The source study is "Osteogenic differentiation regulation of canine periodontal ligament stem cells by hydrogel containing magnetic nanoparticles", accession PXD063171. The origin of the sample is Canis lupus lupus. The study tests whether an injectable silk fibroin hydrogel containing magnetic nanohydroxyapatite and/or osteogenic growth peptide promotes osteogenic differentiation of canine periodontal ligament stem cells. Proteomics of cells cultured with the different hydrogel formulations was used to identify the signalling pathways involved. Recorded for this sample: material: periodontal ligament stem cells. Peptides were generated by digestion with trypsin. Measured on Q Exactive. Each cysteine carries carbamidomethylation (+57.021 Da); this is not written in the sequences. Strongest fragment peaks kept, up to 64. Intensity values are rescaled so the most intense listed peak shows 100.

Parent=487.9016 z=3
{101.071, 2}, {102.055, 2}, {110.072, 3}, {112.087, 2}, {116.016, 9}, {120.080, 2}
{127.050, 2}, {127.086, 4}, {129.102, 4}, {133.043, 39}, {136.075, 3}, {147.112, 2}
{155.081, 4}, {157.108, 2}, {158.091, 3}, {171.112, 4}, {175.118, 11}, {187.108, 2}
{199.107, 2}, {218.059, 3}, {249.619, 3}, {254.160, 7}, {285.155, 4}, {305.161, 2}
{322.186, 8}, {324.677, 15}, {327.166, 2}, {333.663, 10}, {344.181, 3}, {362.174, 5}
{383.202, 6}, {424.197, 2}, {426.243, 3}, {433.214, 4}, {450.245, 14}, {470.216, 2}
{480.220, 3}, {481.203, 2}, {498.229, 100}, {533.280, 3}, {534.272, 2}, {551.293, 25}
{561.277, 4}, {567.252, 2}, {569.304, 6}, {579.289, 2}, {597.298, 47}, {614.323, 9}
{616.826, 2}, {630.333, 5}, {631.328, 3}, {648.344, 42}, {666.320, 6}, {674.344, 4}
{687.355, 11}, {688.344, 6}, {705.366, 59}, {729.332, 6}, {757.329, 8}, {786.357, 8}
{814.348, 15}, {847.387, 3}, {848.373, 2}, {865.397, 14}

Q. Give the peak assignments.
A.
ion	m/z
y(1)	175.118
y(2)	322.186
y(3)	450.245
y(4)	551.293
y(5)	648.344
y(5)++	324.677
y(6)	705.366
y(7)	865.397
b(2)	254.160
b(3)	383.202
b(4)	498.229
b(4)++	249.619
b(5)	597.298
b(6)	757.329
b(7)	814.348
y(1)-H2O	157.108
y(1)-NH3	158.091
y(2)-NH3	305.161
y(3)-NH3	433.214
y(4)-H2O	533.280
y(5)-H2O	630.333
y(6)-H2O	687.355
y(6)-NH3	688.344
y(6)-H2O++	344.181
y(7)-H2O	847.387
y(7)-NH3	848.373
y(7)-H2O++	424.197
b(4)-H2O	480.220
b(4)-NH3	481.203
b(5)-H2O	579.289
a(5)	569.304
a(6)	729.332
a(7)	786.357
GP-CO internal	127.086
GP internal	155.081
PT-CO internal	171.112
PT internal	199.107
CG internal	218.059
PTQ internal	327.166
Imm-Q	101.071
Imm-E	102.055
Imm-R-NH3	112.087
Imm-F	120.080
Imm-C(cam)	133.043

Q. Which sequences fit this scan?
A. RPEDVCGPTQFR
Match confidence: 0.99

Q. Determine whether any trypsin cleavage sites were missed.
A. The peptide contains none.

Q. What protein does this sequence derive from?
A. Basement membrane-specific heparan sulfate proteoglycan core protein (HSPG2, A0A8C0RAX9), residues 302 to 313; number of other genes with the same peptide: 1.